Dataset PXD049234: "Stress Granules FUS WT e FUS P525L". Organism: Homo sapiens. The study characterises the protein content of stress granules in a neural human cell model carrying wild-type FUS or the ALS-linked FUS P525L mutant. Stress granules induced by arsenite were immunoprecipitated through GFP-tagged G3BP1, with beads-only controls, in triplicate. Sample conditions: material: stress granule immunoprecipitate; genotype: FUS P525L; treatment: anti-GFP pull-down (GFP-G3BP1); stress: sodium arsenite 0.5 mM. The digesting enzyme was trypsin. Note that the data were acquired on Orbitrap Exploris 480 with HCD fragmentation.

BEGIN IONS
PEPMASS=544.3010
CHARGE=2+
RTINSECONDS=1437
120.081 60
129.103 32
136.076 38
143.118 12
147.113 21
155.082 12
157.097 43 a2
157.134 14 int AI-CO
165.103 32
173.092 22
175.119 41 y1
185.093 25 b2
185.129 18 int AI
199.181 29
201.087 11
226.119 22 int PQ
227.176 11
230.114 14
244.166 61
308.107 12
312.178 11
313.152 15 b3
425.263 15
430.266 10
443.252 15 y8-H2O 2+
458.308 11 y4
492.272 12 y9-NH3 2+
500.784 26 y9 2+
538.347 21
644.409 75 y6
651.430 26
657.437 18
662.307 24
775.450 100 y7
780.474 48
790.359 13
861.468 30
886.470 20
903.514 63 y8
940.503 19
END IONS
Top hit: SPQMVSAIVR - 99%
PTMs: none; Backbone bonds with an ion: 6 of 9; Taxon: Homo sapiens; Precursor neutral mass: 1086.587 Da; Residues the ladder does not order: V5-S6, A7-V9